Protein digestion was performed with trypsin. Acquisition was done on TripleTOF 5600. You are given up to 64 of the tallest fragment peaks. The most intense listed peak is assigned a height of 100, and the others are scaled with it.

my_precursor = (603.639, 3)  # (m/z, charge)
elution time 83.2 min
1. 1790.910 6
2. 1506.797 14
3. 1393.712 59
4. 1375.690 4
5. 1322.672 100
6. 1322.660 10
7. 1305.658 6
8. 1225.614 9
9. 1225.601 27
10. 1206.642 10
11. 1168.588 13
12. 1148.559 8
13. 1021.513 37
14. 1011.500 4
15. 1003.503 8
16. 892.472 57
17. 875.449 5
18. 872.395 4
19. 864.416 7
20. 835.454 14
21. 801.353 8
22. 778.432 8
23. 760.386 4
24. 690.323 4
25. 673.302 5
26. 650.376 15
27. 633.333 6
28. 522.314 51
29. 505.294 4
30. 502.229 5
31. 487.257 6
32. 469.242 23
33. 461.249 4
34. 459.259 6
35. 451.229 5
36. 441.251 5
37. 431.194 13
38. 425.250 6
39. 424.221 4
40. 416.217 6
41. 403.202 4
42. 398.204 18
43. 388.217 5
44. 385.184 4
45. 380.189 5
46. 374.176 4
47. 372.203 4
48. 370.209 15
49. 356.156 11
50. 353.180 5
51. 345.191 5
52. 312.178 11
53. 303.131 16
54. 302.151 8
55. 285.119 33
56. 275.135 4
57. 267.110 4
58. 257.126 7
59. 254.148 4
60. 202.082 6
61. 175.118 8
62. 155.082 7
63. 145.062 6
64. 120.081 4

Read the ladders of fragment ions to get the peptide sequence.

For precursor m/z 603.639 and charge 3+: neutral mass 1807.895 Da.

Start at 19.018 (water plus a proton) and follow the y series from the C-terminus:
y1 175.118: +156.100 = R
y2 312.178: +137.060 = H
y4 522.314: +210.136 = a gap (could be L/I + P, in either order)
y5 650.376: +128.062 = Q
y6 778.432: +128.056 = Q
y7 835.454: +57.022 = G
y8 892.472: +57.018 = G
y9 1021.513: +129.041 = E
y10 1168.588: +147.075 = F
y11 1225.614: +57.026 = G
y12 1322.660: +97.046 = P
y13 1393.712: +71.052 = A
y14 1506.797: +113.085 = L/I
Gap from the last y ion to MH+: 302.11 = an open gap

The b-ion series, read from the N-terminus, with a start of 1.007 (one proton):
b2 145.062: +144.055 = a gap (could be G + S, in either order)
b3 202.082: +57.020 = G
b4 303.131: +101.049 = T
b5 416.217: +113.086 = L/I
b6 487.257: +71.040 = A

Together the steps give (144.055 Da)GTLAPGFEGGQQ(210.136 Da)HR, with each open stretch written as its mass. L stands for leucine or isoleucine, which have the same mass.

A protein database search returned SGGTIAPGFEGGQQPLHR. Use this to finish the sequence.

144.055 Da is SG, whose residues add up to 144.053.
210.136 Da is PL, whose residues add up to 210.137.
Calculated mass 1807.897 Da; observed 1807.895 Da.

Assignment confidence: 99%
Fragment ions:
* 175.118 = y1
* 312.178 = y2
* 522.314 = y4
* 650.376 = y5
* 778.432 = y6
* 835.454 = y7
* 892.472 = y8
* 1021.513 = y9
* 1168.588 = y10
* 1225.614 = y11
* 1322.660 = y12
* 1393.712 = y13
* 1506.797 = y14
* 145.062 = b2
* 202.082 = b3
* 303.131 = b4
* 416.217 = b5
* 487.257 = b6
* 505.294 = y4-NH3
* 875.449 = y8-NH3
* 1003.503 = y9-H2O
* 1305.658 = y12-NH3
* 1375.690 = y13-H2O
* 285.119 = b4-H2O
* 398.204 = b5-H2O
* 469.242 = b6-H2O
* 275.135 = a4
* 388.217 = a5
* 459.259 = a6
* 155.082 = internal PG
* 257.126 = internal QQ
* 302.151 = internal PGF
* 431.194 = internal PGFE
* 120.081 = immonium F